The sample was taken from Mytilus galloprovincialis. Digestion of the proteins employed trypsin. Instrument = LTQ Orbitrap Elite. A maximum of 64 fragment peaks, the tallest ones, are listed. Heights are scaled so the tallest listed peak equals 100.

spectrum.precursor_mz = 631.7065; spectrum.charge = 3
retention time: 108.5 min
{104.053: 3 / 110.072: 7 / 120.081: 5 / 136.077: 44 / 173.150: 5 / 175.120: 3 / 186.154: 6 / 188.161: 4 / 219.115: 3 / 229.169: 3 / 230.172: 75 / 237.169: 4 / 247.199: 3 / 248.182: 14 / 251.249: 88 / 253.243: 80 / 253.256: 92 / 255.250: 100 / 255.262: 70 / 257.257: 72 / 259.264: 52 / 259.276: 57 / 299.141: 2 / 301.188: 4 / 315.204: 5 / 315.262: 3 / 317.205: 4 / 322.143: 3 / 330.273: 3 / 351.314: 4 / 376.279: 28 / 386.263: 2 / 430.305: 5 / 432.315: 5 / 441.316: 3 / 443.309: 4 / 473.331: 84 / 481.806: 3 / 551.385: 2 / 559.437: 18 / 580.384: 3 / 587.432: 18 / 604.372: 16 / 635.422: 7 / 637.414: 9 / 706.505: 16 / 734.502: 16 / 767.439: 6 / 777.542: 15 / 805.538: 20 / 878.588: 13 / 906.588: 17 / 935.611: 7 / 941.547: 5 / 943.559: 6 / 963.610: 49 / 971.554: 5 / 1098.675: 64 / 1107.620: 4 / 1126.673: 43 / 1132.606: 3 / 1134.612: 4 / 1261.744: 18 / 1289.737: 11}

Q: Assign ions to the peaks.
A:
104.053	Imm-M
120.081	Imm-F
136.077	Imm-Y
230.172	tag ion
237.169	y2^2
322.143	int TGY
376.279	y1
473.331	y2
559.437	a1
587.432	b1
604.372	y3
706.505	a2
734.502	b2
767.439	y4
777.542	a3
805.538	b3
878.588	a4
906.588	b4
935.611	a5
963.610	b5
1098.675	a6
1126.673	b6
1261.744	a7
1289.737	b7

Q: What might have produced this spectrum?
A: (+229.16)-K(+229.16)FATGYYMPK(+229.16) (0.99)

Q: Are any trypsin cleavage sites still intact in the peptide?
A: 1 left uncut: after K1.